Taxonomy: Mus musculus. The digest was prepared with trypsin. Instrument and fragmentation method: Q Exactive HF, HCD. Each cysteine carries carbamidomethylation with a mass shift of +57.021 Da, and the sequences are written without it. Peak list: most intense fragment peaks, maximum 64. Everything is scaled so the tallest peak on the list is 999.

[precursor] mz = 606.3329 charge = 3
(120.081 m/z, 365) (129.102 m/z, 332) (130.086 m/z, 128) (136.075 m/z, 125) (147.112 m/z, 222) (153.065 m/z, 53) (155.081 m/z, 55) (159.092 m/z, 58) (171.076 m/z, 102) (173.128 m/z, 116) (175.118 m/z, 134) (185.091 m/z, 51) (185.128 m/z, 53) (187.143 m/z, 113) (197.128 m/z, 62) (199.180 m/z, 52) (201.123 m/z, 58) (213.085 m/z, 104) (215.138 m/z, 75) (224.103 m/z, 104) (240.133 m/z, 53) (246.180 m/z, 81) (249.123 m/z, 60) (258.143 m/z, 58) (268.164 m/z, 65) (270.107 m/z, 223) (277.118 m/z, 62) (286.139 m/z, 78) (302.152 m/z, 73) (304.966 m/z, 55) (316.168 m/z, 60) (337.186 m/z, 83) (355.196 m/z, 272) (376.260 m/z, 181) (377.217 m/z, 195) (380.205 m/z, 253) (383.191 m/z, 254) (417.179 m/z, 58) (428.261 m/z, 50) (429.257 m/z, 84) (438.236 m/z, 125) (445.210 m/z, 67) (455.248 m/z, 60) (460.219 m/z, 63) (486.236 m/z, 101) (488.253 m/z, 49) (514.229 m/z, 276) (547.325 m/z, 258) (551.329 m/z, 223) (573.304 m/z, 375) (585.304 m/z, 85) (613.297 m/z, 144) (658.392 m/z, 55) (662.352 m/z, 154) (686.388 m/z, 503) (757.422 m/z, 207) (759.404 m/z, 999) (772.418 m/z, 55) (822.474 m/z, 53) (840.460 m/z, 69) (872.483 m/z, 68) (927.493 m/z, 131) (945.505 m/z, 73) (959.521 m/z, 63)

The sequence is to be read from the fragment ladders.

The precursor's neutral mass is 1815.977 Da, given m/z 606.3329 and charge 3+.

y-ion ladder, read starting at the C-terminus, from H2O plus a proton (19.018):
y1 147.112: +128.094 = K
y2 246.180: +99.068 = V
y3 377.217: +131.037 = M
y5 547.325: +170.108 = a gap that could be A + V, or G + L/I
y6 662.352: +115.027 = D
y7 759.404: +97.052 = P
y8 872.483: +113.079 = L/I
y9 959.521: +87.038 = S
Last y ion to MH+: 857.46 = residues not identified by this step

b ladder (N-terminus first), start = proton (1.007):
b2 258.143: +257.136 = a gap that could be A + W, or E + K, or R + T
b4 460.219: +202.076 = a gap that could be A + M, or D + S, or T + T
b5 573.304: +113.085 = L/I
b6 686.388: +113.084 = L/I
b7 757.422: +71.034 = A
b9 945.505: +188.083 = a gap that could be S + T

The complement of y 959.521 lies 101.05 from b 757.422: T

Putting the steps together: {257.136}{202.076}LLATSLPD{170.108}MVK. This is not a full sequence. Read L as L or I.

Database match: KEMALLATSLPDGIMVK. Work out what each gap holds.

The gap of 257.136 is KE, calculated 257.138.
The gap of 202.076 is MA, calculated 202.078.
The gap of 170.108 is GI, calculated 170.106.
Peptide mass: 1815.984 Da (calculated).

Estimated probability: 99%
Ion assignments:
  147.112 y1
  246.180 y2
  377.217 y3
  547.325 y5
  662.352 y6
  759.404 y7
  380.205 y7++
  872.483 y8
  959.521 y9
  258.143 b2
  460.219 b4
  573.304 b5
  686.388 b6
  757.422 b7
  945.505 b9
  129.102 y1-H2O
  130.086 y1-NH3
  240.133 b2-H2O
  840.460 b8-H2O
  927.493 b9-H2O
  658.392 a6
  173.128 internal-SL-CO
  185.091 internal-PD-CO
  185.128 internal-AL
  201.123 internal-SL
  213.085 internal-PD
  270.107 internal-PDG
  286.139 internal-DGI
  302.152 internal-GIM
  316.168 internal-MAL
  383.191 internal-LPDG
  417.179 internal-DGIM
  445.210 internal-EMAL
  514.229 internal-PDGIM
  613.297 internal-PDGIMV